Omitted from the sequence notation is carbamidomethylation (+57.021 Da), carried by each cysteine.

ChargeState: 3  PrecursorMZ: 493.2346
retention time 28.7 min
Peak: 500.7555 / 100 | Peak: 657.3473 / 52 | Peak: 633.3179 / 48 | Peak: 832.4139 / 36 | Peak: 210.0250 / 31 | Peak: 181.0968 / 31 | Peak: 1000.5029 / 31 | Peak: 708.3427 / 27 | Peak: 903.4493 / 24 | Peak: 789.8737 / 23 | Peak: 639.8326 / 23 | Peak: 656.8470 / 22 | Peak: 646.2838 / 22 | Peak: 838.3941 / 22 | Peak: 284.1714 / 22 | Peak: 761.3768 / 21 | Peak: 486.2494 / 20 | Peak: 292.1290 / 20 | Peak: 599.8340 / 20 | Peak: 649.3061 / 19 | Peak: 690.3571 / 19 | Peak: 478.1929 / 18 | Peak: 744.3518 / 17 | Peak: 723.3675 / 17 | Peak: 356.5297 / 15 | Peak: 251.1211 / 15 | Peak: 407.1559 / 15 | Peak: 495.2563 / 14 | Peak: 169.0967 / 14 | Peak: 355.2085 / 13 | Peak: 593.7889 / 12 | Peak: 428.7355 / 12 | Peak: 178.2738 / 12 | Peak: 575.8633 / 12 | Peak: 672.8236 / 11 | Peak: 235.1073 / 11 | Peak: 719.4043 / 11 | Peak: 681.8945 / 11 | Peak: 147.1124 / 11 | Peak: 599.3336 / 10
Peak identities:
* 147.1124 = y1
* 284.1714 = y2
* 355.2085 = y3
* 486.2494 = y4
* 633.3179 = y5
* 761.3768 = y6
* 832.4139 = y7
* 903.4493 = y8
* 1000.5029 = y9
* 500.7555 = y9^2
* 593.7889 = y11^2
* 292.1290 = b2
* 407.1559 = b3
* 478.1929 = b4
* 646.2838 = b6
* 744.3518 = y6-NH3
* 649.3061 = y12-NH3^2
* 169.0967 = int AP
Peptide: YQDAPAAQFMAHK (confident, 99%)
Mods: none
Calculated mass: 1476.6820 Da
Intensity explained: 52%
Bonds covered: 11 of 12
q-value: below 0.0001
Source protein: Kelch-like ECH-associated protein 1 (KEAP1, Q14145)
Residues whose order the peaks leave open: Y1-Q2

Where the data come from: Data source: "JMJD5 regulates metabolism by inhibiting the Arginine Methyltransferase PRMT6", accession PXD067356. Species in the dataset: Homo sapiens and Mus musculus. The study asks how the dioxygenase JMJD5 acts on its targets and identifies arginine hydroxylation of ISY1, which then inhibits PRMT6. These runs analyse ISY1 in the presence of wild-type or catalytically dead JMJD5, in triplicate, presumably to detect the JMJD5-dependent hydroxylation. Sample conditions: genotype: JMJD5 catalytically dead mutant. Proteolytic enzyme: trypsin. Instrument: Orbitrap Fusion Lumos, HCD.